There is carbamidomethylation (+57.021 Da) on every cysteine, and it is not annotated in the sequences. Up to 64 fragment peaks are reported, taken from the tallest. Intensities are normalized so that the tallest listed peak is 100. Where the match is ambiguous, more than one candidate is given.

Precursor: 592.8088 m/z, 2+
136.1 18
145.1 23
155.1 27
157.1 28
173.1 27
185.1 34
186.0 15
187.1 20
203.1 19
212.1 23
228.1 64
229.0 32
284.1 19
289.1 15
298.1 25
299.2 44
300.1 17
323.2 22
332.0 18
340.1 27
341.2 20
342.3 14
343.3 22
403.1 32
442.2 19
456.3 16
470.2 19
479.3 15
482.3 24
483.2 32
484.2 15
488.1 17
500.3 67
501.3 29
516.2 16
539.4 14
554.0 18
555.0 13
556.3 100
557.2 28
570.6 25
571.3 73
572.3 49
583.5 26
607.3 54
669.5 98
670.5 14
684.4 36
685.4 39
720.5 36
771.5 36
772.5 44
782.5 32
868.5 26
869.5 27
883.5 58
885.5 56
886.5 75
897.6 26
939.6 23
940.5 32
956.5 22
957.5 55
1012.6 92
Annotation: 185.1 [y1 +R[+10.0083]] | 343.3 [y3 +TG] | 442.2 [y4 +V] | 556.3 [y5 +N] | 669.5 [y6 +I] | 782.5 [y7 +L] | 897.6 [y8 +D] | 1012.6 [y9 +D] | 173.1 [b2 +AT] | 403.1 [b4 +DD] | 516.2 [b5 +L] | 539.4 [y5-NH3] | 155.1 [b2-H2O] | 145.1 [a2] | 557.2 [y5 iso1] | 670.5 [y6 iso1]
Proposed sequence: ATDDLINVTGR[+10.0083] - 99%
Calculated monoisotopic mass: 1183.6072 Da | Mass error: -3.5 ppm | Explained intensity: 29% | Backbone bonds with an ion: 8 of 10 | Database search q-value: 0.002 | Taxon: Homo sapiens | Observed mass: 1183.603 Da

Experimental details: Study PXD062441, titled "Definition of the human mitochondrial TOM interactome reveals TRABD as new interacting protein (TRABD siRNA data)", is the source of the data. Species sampled: Homo sapiens. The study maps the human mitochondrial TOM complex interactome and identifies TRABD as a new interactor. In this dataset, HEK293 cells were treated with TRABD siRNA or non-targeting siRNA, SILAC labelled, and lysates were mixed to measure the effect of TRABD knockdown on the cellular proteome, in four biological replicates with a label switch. Sample conditions: strain: HEK293 Flp-In T-REx; material: whole cell lysate; medium: SILAC DMEM high glucose with 10% dialyzed FBS; time: 72 h after siRNA transfection; silac mix: TRABD siRNA versus non-targeting siRNA. Proteolysis was carried out with trypsin. The instrument was Orbitrap Ascend, and the fragmentation method was HCD. MS2 resolution: low (0.5 m/z tolerance).